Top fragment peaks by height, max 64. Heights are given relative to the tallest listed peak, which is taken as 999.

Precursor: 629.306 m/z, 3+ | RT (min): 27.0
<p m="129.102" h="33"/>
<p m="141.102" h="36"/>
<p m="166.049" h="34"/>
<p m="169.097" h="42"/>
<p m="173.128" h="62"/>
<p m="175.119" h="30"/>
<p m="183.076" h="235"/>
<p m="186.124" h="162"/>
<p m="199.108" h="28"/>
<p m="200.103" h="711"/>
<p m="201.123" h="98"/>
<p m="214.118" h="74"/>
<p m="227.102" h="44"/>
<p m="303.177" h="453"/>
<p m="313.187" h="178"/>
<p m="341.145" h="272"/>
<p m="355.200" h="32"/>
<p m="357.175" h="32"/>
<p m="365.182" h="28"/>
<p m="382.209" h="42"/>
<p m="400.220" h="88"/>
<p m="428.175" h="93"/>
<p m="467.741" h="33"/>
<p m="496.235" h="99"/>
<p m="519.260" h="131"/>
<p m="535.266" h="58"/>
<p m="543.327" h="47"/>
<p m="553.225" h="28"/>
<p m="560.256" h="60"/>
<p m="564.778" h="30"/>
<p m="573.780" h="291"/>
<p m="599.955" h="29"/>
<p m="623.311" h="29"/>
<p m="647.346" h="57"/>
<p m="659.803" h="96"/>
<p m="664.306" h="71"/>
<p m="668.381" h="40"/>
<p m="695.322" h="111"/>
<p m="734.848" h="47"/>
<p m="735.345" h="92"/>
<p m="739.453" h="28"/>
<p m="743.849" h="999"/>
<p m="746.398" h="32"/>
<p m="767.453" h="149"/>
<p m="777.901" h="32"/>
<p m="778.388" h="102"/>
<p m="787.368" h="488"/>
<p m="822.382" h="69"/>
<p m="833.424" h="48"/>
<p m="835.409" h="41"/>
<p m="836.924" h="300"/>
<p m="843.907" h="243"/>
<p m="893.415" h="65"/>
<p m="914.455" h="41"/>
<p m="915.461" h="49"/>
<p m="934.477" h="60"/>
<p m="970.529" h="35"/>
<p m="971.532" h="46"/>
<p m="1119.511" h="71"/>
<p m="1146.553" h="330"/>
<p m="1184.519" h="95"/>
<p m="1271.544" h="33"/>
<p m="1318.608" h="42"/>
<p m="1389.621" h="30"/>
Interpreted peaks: [(141.102, "internal-PA-CO"), (169.097, "internal-PA"), (173.128, "internal-LS-CO"), (175.119, "y1"), (183.076, "b2-NH3"), (200.103, "b2"), (201.123, "internal-LS"), (303.177, "y2"), (313.187, "b3"), (341.145, "internal-PAGD"), (382.209, "b4-H2O"), (400.220, "b4"), (467.741, "y7(2+)"), (553.225, "internal-PAGDPD"), (564.778, "y9-H2O(2+)"), (573.780, "y9(2+)"), (647.346, "y5"), (659.803, "y11(2+)"), (695.322, "y12(2+)"), (743.849, "y13(2+)"), (787.368, "y14(2+)"), (833.424, "y6"), (843.907, "y15(2+)"), (934.477, "y7"), (1146.553, "y9"), (1318.608, "y11")]
Top candidate: AQLSPAGDPDTWKTDQR
Est. probability: 0.99
Also possible: -
Modifications: none
Calculated monoisotopic mass: 1884.8966 Da
Bond coverage: 11 of 16
Order not shown by the fragments: A1-Q2, G7-D8, P9-D10, K13-D15

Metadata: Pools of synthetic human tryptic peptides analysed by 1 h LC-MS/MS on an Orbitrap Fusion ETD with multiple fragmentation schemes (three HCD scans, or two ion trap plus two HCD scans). The sample: run type: standard. Which fragmentation method? HCD. The peptides are synthetic standards.